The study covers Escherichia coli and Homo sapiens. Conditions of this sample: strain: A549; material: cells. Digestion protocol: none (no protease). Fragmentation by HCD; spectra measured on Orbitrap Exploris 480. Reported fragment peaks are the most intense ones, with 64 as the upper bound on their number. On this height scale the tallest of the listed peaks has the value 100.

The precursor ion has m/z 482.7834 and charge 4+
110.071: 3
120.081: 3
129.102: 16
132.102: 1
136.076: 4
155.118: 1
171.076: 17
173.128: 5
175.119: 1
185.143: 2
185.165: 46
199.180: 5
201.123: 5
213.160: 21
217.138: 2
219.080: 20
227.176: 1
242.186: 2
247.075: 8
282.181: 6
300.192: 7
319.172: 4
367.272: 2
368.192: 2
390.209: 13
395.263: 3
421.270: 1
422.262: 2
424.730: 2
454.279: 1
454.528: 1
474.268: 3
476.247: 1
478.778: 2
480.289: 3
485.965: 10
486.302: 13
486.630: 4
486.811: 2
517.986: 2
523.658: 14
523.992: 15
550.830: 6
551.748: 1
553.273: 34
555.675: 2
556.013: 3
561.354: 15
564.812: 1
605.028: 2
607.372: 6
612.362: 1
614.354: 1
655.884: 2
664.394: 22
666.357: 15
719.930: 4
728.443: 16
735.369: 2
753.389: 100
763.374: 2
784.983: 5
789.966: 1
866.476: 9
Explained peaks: y7++ = 422.262, y9++ +EK = 550.830, y10++ +I = 607.372, y11++ +N = 664.394, y12++ +K = 728.443, y12+++ = 485.965, y13++ +L = 784.983, y13+++ = 523.658, y14+++ +I = 561.354, y15+++ +M = 605.028, b2 +DM = 247.075, y11-NH3++ = 655.884, y12-NH3++ = 719.930, a2 = 219.080, y12+++ isotope = 486.302, y13+++ isotope = 523.992
Matches: {"DMILKNIEKIKRPRSS": "confident"}
Molecular formula: C83H150N26O24S | Calculated monoisotopic mass: 1927.1037 Da | Error: +0.4 ppm | Explained intensity: 30% | From protein: Proteasome activator complex subunit 3 (PSME3, P61289) | Location: 233-248 | Measured neutral mass: 1927.104 Da | Order not fixed by the main ion series: E8-K9, I10-S16